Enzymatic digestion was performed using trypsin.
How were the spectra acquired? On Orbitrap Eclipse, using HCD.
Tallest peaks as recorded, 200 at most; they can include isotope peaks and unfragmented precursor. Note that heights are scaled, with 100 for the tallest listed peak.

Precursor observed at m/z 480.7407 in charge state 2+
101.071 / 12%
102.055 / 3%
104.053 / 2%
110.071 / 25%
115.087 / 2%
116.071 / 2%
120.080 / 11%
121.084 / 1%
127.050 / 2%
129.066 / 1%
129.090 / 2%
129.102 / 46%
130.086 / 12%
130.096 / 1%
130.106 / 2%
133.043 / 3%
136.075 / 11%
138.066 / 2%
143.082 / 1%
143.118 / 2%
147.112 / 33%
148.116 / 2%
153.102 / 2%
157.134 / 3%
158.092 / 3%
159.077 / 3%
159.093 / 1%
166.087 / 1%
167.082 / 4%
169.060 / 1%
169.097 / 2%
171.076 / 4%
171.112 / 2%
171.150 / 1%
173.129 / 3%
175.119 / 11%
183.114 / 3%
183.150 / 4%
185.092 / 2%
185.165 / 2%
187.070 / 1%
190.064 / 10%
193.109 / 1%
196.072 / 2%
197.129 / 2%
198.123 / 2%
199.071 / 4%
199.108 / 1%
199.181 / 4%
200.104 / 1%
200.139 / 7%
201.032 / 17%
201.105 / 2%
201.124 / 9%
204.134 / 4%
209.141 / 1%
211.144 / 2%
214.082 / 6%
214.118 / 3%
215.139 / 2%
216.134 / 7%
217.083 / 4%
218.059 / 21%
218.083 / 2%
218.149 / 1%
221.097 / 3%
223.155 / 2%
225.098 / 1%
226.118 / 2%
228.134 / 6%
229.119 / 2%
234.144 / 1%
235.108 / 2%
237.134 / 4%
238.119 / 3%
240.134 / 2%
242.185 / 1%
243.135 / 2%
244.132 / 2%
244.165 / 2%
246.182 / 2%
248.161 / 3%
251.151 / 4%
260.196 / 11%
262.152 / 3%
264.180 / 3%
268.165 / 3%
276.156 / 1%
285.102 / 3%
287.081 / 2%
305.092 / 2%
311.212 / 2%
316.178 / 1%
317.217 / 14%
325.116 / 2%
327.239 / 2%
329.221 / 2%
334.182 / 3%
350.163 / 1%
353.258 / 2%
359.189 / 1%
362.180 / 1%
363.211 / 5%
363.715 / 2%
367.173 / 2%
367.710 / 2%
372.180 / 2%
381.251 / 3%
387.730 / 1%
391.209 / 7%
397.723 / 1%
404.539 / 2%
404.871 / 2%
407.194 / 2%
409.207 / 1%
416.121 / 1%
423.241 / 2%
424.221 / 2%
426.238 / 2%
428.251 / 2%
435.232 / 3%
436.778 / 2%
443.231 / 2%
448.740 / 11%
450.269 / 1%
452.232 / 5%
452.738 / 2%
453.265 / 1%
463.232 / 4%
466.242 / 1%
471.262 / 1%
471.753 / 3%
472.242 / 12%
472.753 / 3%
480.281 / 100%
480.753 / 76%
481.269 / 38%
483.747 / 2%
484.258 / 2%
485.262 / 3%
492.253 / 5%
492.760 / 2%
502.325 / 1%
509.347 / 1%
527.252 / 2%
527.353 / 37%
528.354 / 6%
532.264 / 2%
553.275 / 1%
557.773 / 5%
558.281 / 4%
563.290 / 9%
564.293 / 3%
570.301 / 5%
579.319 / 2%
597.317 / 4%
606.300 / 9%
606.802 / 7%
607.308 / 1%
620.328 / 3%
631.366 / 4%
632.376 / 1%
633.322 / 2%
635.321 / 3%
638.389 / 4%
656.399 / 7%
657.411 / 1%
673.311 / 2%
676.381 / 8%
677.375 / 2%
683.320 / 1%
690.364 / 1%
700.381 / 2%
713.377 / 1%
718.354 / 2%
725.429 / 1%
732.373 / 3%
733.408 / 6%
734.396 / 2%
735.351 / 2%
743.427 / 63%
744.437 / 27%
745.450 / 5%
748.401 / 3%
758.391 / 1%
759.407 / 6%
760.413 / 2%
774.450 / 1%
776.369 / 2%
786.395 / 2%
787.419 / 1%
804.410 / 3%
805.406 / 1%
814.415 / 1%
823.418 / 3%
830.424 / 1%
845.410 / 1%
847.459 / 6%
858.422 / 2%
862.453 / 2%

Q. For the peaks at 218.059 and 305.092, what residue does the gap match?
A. Measured gap 87.033 versus residue mass 87.032: a match to serine (S).

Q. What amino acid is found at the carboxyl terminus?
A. Lysine [K].

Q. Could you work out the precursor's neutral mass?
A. The m/z less the proton mass (1.00728), all multiplied by 2, is 959.467 Da.

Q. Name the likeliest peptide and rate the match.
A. GC(cam)SEPLGLK
Certainty: 99%

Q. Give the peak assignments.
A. [(102.06, "immonium E"), (129.10, "y1-H2O"), (130.09, "y1-NH3"), (130.11, "y1-H2O+i"), (133.04, "immonium C(cam)"), (147.11, "y1"), (148.12, "y1+i"), (190.06, "a2"), (218.06, "b2"), (242.19, "y2-H2O"), (260.20, "y2"), (264.18, "y5(2+)"), (268.17, "PLG internal"), (287.08, "b3-H2O"), (305.09, "b3"), (317.22, "y3"), (363.21, "y7-H2O(2+)"), (363.72, "y7-H2O(2+)+i"), (381.25, "PLGL internal"), (416.12, "b4-H2O"), (443.23, "y8-H2O(2+)"), (452.23, "y8(2+)"), (527.35, "y5"), (528.35, "y5+i"), (638.39, "y6-H2O"), (656.40, "y6"), (743.43, "y7"), (744.44, "y7+i")]

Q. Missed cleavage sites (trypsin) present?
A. None were missed.

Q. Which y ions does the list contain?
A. y1, y2, y3, y5, y6, y7 and y8.

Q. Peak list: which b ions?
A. b2 and b3.

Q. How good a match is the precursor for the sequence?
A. We calculate m/z 480.7446, so the error is -8.1 ppm.